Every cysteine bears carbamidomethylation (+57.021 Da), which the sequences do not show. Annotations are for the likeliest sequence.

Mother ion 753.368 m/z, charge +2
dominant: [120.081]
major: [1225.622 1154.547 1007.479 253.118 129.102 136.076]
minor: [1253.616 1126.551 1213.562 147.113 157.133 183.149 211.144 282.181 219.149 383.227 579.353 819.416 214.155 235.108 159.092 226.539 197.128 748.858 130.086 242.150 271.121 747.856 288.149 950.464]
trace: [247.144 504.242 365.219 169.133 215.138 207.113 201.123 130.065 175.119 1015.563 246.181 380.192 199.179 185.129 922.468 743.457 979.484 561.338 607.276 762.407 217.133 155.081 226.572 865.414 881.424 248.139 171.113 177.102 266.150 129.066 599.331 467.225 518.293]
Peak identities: 120.08 (F immonium), 136.08 (Y immonium), 183.15 (int. PI-CO), 197.13 (int. IT-H2O), 211.14 (int. PI), 215.14 (int. IT), 219.15 (int. FV-CO), 235.11 (y2-H2O), 247.14 (int. FV), 253.12 (y2), 271.12 (b2-NH3), 288.15 (b2), 467.23 (b8-NH3²⁺), 504.24 (b9²⁺), 599.33 (b5), 819.42 (b7), 922.47 (a8), 950.46 (b8), 979.48 (a9), 1007.48 (b9), 1126.55 (a10), 1154.55 (b10), 1225.62 (a11), 1253.62 (b11)
Peptide: MRPITYGMGFVFS
P(correct): 99%
Competing matches: none
Modified residues: none
Formula: C70H104N16O17S2
Calculated monoisotopic mass: 1504.7207 Da
Share of listed intensity explained: 65%
Bonds covered: 7 of 12
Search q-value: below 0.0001
Protein's organism: Fervidobacterium pennivorans
Precursor neutral mass: 1504.721 Da
Specificity: one end was not made by the enzyme

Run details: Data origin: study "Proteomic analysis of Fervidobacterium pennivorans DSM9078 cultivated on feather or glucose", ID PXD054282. Sampled organism(s): Fervidobacterium pennivorans DSM 9078. Conditions of this sample: strain: DSM 9078; genome: CP003260. Enzyme: trypsin. Spectra from Orbitrap Exploris 480.